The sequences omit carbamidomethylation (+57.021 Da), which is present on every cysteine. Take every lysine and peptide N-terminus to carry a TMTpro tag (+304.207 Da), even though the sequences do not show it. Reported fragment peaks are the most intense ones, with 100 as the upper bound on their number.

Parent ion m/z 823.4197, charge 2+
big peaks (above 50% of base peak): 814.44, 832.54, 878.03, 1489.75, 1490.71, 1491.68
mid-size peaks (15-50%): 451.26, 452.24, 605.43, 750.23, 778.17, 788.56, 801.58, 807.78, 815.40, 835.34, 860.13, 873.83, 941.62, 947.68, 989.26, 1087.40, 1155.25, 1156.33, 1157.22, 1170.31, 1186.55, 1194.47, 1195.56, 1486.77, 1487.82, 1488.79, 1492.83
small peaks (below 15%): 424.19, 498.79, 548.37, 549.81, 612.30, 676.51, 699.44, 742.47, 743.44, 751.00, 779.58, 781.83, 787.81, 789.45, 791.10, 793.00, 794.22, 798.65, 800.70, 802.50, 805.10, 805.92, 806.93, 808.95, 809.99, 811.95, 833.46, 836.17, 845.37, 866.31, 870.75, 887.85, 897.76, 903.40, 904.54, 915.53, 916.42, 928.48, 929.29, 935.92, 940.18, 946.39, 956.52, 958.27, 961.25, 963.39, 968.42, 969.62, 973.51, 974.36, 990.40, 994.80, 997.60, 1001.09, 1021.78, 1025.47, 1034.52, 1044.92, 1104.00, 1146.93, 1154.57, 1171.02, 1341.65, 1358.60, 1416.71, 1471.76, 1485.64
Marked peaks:
| m/z | ion |
|---|---|
| 832.54 | y7 |
| 947.68 | y8 +D |
| 1034.52 | y9 +S |
| 1194.47 | y10 +C |
| 452.24 | b1 +F |
| 612.30 | b2 +C |
| 699.44 | b3 +S |
| 974.36 | b5 +DC |
| 1087.40 | b6 +I |
| 1186.55 | b7 +V |
| 1358.60 | b9 +TA |
| 1471.76 | b10 +L |
| 956.52 | b5-H2O |
| 424.19 | a1 |
| 833.46 | y7 iso1 |
| 1195.56 | y10 iso1 |
Best candidate: FCSDCIVTALR - very strong, 99%
Modifications: only the fixed ones; Calculated monoisotopic mass: 1644.8288 Da; Precursor error: -2.4 ppm; Matched intensity: 16%; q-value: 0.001; From protein: E3 ubiquitin-protein ligase RING1 (RING1, Q06587); Location: 68-78; Protein's organism: Homo sapiens

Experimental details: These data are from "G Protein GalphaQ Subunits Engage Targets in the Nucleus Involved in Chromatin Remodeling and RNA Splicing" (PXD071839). This one is from Homo sapiens. Sample details: strain: HEK293A; material: cells; extract: streptavidin pulldown of biotinylated proteins; multiplexed conditions: Galphaq(Q209L)-TurboID, Galphaq(wild type)-TurboID, TurboID-CaaX control. Digestion was done with trypsin. The fragmentation method was CID, and the measurements were made on Orbitrap Fusion. Expect fragment mass errors of up to 0.5 m/z.